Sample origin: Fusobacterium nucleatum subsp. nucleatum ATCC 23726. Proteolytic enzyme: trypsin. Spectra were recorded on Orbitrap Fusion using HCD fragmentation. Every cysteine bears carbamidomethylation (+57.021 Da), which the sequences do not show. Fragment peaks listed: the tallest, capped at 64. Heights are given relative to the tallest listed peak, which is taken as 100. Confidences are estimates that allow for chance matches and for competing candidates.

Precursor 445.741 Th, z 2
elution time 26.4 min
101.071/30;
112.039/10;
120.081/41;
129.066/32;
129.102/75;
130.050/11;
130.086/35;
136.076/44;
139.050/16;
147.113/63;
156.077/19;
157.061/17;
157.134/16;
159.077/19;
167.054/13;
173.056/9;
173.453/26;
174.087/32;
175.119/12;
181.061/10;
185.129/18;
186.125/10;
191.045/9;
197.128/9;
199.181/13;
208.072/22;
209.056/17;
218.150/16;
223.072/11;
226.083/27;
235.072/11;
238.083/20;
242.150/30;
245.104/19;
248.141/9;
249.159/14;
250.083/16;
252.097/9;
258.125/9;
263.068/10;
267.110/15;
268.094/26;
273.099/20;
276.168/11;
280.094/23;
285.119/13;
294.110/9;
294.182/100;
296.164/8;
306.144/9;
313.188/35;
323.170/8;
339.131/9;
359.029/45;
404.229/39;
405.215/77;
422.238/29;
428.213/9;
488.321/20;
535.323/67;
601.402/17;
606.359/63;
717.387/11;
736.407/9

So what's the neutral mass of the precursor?
889.467 Da, found by subtracting 1.00728 from the m/z and multiplying the difference by 2.

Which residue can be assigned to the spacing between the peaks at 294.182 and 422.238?
The gap comes to 128.056. The residue that fits is glutamine (Q), residue mass 128.059.

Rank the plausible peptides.
(+42.01)-NQALQFK
Chance of being right: 0.85

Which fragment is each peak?
294.182 y2, 405.215 y3-NH3, 129.102 y1-H2O, 535.323 y4, 147.113 y1, 606.359 y5, 120.081 imm F, 404.229 y3-H2O, 313.188 int QAL, 130.086 y1-NH3, 129.066 a1, 101.071 imm Q, 422.238 y3, 268.094 b2-NH3, 157.061 b1, 267.110 b2-H2O, 285.119 b2, 717.387 y6-NH3, 276.168 y2-H2O, 339.131 b3-NH3